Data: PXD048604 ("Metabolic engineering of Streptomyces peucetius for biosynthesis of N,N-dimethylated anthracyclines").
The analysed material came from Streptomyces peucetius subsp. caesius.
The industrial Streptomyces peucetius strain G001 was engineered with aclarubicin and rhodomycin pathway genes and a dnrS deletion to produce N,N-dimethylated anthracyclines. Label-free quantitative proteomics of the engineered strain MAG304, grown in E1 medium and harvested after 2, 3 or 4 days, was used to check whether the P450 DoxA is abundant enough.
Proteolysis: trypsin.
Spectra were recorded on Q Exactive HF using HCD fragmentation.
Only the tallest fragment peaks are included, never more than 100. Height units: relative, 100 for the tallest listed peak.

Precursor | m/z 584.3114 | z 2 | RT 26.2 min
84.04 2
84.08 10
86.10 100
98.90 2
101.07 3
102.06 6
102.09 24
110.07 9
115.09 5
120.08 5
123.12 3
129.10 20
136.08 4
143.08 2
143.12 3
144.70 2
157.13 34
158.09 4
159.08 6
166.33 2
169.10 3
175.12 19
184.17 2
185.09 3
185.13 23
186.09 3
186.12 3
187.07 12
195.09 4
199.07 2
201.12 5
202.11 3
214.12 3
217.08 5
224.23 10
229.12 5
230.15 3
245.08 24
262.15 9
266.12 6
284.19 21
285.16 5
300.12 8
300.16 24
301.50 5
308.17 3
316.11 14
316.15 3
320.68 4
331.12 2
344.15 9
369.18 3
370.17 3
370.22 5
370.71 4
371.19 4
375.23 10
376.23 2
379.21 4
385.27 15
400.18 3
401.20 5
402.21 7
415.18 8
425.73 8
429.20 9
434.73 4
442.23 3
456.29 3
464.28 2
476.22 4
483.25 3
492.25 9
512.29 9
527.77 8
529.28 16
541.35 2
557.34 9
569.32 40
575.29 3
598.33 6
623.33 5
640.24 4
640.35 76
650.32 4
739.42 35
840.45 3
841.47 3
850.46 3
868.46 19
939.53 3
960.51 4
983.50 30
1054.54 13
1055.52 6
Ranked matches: {"IADEVAGHLSR": "very strong"}
Molecular formula: C49H82N16O17; Precursor error: +3.3 ppm; Matched intensity: 70%; Bond coverage: 10 of 10; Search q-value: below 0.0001; Observed mass: 1166.608 Da; Order taken from the database: none
Ion assignments: 84.04 (E-H2O immonium), 86.10 (L/I immonium), 102.06 (E immonium), 110.07 (H immonium), 157.13 (a2), 158.09 (y1-NH3), 159.08 (int AD-CO), 175.12 (y1), 185.13 (b2), 187.07 (int AD), 195.09 (int GH), 201.12 (int LS), 217.08 (int DE-CO), 229.12 (int EV), 245.08 (int DE), 262.15 (y2), 266.12 (int AGH), 285.16 (y5++), 300.16 (b3), 308.17 (int GHL), 316.11 (int ADE), 320.68 (y6++), 344.15 (int DEV), 370.22 (y7++), 375.23 (y3), 379.21 (int AGHL), 401.20 (a4), 415.18 (int ADEV), 425.73 (y8-H2O++), 429.20 (b4), 434.73 (y8++), 483.25 (y9-H2O++), 492.25 (y9++), 512.29 (y4), 527.77 (y10++), 569.32 (y5), 623.33 (y6-NH3), 640.35 (y6), 739.42 (y7), 850.46 (y8-H2O), 868.46 (y8), 983.50 (y9), 1054.54 (y10)